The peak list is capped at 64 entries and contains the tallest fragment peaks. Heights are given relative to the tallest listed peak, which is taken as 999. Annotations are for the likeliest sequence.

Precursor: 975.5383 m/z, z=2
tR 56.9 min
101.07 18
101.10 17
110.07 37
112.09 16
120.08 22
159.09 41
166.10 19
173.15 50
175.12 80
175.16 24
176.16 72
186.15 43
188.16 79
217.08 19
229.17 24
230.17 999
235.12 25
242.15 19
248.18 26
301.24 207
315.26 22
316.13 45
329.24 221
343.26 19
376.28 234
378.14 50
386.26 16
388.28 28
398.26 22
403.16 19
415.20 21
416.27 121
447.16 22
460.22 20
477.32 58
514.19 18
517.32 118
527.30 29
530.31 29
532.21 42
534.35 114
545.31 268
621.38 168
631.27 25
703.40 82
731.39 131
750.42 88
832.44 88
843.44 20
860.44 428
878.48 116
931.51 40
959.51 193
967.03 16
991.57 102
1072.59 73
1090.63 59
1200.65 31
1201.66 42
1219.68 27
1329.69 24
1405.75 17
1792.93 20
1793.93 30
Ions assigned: intact tag 230.17, b5 860.44, b3 545.31, y1 376.28, b1 329.24, a1 301.24, b6 959.51, y4 621.38, b4 731.39, b2 416.27, a3 517.32, y6 878.48, y3 534.35, y7 991.57, y5 750.42, a5 832.44, a4 703.40, b7 1072.59, y8 1090.63, y2 477.32, internal-EW 316.13, y9-H2O 1201.66, internal-SEWE 532.21, Imm-W 159.09, a6 931.51, b8 1200.65, b3-H2O 527.30, a2 388.28, y9 1219.68, b9 1329.69, b2-H2O 398.26, internal-WEV 415.20, internal-IQ 242.15, internal-SEW 403.16, internal-SE 217.08, Imm-Q 101.07, y10 1405.75, prec-NH3++ 967.03
Ranking: {"[TMT6plex]-VSEWEVIQESGTK[TMT6plex]": 0.99}
Modifications: a TMT 6/10/11-plex tag on the N-terminus and a TMT 6/10/11-plex tag on K13; Theoretical neutral mass: 1949.0512 Da; Explained intensity: 84%; Cleavages seen: 12 of 12; Source protein: Ubiquitin carboxyl-terminal hydrolase 13 (Usp13, Q5BKP2); Position in protein: 312-324; Protein's organism: Mus musculus; Order not fixed by the main ion series: none

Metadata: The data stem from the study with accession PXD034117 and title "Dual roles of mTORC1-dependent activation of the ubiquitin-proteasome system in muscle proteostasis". Species sampled: Mus musculus. Sample details: material: skeletal muscle. Digestion protease: trypsin. Instrument: Q Exactive HF.